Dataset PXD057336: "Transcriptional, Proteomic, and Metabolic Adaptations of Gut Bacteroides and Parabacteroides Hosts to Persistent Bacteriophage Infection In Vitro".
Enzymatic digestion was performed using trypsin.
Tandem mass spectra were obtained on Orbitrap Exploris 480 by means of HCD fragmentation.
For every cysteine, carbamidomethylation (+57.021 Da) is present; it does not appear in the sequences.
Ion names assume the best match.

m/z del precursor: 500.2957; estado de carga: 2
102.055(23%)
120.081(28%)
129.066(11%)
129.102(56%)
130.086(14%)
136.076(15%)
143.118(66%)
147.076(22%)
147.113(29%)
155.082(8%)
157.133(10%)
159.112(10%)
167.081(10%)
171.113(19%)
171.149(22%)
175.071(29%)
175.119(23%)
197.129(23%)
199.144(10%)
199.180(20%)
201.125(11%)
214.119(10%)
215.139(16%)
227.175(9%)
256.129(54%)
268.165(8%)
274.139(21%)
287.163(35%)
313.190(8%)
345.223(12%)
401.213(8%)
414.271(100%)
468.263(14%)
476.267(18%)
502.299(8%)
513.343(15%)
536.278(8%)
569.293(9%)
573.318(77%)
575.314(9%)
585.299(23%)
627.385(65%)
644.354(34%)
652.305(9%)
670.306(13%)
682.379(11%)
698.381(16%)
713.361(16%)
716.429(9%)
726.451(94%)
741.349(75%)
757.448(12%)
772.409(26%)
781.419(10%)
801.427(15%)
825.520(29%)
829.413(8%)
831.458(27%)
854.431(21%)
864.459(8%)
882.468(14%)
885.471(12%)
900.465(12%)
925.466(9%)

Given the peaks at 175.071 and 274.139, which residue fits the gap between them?
Taking the difference yields 99.068, in agreement with valine (V), residue mass 99.068.

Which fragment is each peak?
- y1-H2O, 129.102
- y1-NH3, 130.086
- a2, 147.076
- y1, 147.113
- b2, 175.071
- b3-H2O, 256.129
- internal PGL, 268.165
- b3, 274.139
- internal VVN, 313.190
- y4, 414.271
- y5, 513.343
- b6-NH3, 569.293
- y6, 627.385
- y7, 726.451
- y8, 825.520

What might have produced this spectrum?
1) SSVVNVPGLK (firm, 99%)
Probably mixed in: VRPDDSAIAPMIGR [z=3] - y1 175.119, y3 345.223, y4 476.267, y5 573.318, y6 644.354, b7 741.349